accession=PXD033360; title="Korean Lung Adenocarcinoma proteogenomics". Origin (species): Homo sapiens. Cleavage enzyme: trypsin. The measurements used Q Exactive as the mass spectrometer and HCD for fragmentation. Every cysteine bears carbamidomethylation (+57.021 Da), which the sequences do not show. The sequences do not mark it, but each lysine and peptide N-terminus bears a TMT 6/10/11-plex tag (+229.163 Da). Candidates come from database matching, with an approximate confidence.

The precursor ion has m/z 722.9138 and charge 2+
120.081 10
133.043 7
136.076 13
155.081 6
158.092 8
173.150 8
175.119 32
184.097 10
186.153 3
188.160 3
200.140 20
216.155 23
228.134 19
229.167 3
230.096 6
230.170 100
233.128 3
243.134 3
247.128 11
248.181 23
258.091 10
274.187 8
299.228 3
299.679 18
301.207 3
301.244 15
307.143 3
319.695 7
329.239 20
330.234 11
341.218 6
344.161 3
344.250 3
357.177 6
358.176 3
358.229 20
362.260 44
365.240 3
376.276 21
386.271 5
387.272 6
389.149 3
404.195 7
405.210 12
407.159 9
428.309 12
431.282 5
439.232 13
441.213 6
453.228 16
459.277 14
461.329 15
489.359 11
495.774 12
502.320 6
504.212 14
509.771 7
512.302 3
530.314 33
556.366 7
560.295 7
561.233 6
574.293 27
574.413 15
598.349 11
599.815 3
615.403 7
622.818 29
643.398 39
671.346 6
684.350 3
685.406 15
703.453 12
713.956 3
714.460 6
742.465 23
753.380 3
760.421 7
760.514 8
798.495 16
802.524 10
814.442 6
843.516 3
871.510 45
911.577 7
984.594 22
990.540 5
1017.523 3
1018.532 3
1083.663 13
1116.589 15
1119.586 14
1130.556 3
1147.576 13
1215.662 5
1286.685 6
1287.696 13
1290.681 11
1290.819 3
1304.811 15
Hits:
  VVQEILETER: 90%
Chemical formula: C60[13C]4H110N15[15N]O21
Calculated mass: 1443.8136 Da
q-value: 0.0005
Protein match: Pleckstrin homology domain-containing family G member 1 (PLEKHG1, Q9ULL1)
Position in protein: 117-126
Protein's organism: Homo sapiens
Neutral mass: 1443.813 Da
Annotated peaks: 158.092: y1-NH3; 175.119: y1; 230.170: whole tag; 301.244: a1; 329.239: b1; 405.210: y3; 428.309: b2; 556.366: b3; 685.406: b4; 760.421: y6; 798.495: b5; 911.577: b6; 1017.523: y8; 1018.532: y8 isotope; 1116.589: y9